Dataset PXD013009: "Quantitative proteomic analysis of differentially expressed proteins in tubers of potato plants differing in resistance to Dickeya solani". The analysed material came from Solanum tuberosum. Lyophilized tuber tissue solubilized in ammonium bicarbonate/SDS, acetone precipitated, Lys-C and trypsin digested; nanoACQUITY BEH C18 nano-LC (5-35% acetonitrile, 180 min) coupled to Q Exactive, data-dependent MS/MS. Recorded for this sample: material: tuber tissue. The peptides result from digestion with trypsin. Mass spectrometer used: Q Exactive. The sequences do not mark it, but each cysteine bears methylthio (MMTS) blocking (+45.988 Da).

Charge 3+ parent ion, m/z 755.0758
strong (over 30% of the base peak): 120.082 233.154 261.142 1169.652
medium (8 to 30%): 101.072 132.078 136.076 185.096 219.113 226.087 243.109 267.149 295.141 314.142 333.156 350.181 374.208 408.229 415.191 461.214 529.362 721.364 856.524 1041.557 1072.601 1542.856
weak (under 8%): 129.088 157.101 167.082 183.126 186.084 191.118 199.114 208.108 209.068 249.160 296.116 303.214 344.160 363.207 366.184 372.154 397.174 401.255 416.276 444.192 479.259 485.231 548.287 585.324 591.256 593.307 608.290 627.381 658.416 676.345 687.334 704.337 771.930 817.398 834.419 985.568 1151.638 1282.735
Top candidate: IFFANQPYLPSETPELLRK [0.99]
Modifications: none; Calculated monoisotopic mass: 2262.2049 Da; Error: +0.3 ppm; Explained intensity: 45%; Observed mass: 2262.206 Da
Labelled peaks:
303.214: y2
856.524: y7
985.568: y8
1072.601: y9
1169.652: y10
585.324: y10^2
1282.735: y11
1542.856: y13
771.930: y13^2
408.229: b3
593.307: b5
721.364: b6
1151.638: y10-18
704.337: b6-17
333.156: int FAN
366.184: int FFA
374.208: int PYL
461.214: int FANQ
687.334: int PYLPSE
101.072: imm(Q)
120.082: imm(F)
136.076: imm(Y)